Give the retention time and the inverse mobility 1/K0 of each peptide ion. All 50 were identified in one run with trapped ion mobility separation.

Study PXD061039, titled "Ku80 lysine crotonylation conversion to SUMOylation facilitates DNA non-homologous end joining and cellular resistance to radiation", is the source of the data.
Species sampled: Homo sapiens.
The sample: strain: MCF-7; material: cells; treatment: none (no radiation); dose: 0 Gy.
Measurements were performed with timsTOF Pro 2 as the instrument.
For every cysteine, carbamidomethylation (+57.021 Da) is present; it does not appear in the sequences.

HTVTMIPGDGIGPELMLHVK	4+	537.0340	56.3	0.892
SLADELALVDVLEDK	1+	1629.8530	81.4	0.796
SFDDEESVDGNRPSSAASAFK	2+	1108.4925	25.0	1.226
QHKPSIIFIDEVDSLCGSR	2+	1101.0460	51.4	1.246
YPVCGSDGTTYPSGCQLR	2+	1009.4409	25.4	1.152
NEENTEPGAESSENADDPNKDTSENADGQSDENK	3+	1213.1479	7.2	1.108
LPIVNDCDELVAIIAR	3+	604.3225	77.4	0.874
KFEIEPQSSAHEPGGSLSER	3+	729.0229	18.8	0.973
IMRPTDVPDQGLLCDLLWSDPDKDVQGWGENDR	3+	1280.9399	78.4	1.123
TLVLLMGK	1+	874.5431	41.0	1.187
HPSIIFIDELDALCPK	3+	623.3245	74.6	0.922
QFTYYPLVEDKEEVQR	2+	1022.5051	38.9	1.215
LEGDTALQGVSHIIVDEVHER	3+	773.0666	57.1	1.044
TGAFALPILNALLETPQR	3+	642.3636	88.2	0.880
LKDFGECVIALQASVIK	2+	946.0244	59.7	1.196
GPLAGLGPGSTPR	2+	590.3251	24.8	0.925
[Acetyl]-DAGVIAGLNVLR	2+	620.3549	62.6	0.949
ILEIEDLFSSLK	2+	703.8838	82.1	1.012
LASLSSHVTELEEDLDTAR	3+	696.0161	52.8	0.971
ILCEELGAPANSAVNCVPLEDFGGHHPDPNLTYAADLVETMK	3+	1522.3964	77.6	1.281
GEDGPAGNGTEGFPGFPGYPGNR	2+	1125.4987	50.1	1.222
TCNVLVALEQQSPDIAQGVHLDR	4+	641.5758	65.7	0.934
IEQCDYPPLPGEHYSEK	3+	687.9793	26.7	0.874
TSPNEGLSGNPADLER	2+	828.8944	23.8	1.050
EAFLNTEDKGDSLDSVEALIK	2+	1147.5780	64.0	1.283
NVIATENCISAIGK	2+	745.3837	31.8	1.010
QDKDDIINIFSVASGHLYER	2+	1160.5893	66.2	1.285
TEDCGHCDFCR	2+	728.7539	5.5	0.990
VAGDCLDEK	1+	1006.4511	6.4	1.175
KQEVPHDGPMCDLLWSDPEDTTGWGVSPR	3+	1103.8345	61.8	1.072
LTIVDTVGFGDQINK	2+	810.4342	55.5	1.084
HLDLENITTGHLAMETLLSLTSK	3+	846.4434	79.8	0.965
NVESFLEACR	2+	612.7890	35.5	0.912
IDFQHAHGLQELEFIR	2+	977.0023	52.3	1.174
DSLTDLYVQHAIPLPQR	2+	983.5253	60.0	1.234
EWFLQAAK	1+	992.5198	38.4	1.177
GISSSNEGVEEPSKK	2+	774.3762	5.8	1.045
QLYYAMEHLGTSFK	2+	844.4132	43.3	1.156
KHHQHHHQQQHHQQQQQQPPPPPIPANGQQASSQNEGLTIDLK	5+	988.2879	23.5	1.118
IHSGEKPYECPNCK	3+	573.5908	3.8	0.816
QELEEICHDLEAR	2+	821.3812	33.7	1.115
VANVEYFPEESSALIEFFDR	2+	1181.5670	84.0	1.269
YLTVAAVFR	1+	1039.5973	48.6	1.195
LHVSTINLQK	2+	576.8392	17.1	0.925
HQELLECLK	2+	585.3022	18.6	0.936
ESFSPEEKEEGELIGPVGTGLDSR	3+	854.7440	47.1	0.982
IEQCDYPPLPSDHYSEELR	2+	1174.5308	38.5	1.247
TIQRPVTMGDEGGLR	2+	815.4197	17.9	1.058
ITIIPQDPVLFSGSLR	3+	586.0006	75.5	0.868
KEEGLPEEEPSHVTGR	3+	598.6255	8.7	0.837